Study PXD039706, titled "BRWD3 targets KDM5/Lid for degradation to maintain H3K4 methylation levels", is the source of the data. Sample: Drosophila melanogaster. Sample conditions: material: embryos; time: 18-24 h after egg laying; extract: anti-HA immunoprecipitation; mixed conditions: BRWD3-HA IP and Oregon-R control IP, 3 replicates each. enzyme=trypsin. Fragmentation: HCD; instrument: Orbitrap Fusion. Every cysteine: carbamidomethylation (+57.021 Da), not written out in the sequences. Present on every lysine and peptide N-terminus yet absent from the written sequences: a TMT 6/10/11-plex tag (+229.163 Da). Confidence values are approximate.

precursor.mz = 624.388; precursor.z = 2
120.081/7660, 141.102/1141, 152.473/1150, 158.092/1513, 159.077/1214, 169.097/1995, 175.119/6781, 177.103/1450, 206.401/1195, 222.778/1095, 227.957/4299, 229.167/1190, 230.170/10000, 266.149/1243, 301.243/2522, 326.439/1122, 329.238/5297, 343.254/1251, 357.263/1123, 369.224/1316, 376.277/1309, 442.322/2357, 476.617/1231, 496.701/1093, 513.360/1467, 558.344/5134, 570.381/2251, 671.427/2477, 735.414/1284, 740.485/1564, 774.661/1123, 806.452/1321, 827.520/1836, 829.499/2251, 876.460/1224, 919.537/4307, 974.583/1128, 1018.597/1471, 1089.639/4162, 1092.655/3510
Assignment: VLAGIGSFVR
Probability: 99%
Formula: C55[13C]4H99N14[15N]O14 | Explained intensity: 53% | Cleavages seen: 8 of 9 | Neutral mass: 1246.761 Da | Residues the ladder does not order: I5-G6
Peak identities: {"120.081": "Imm-F", "158.092": "y1-NH3", "175.119": "y1", "230.170": "whole tag", "301.243": "a1", "329.238": "b1", "442.322": "b2", "513.360": "b3", "570.381": "b4", "735.414": "y7", "740.485": "b6", "806.452": "y8", "827.520": "b7", "919.537": "y9", "974.583": "b8"}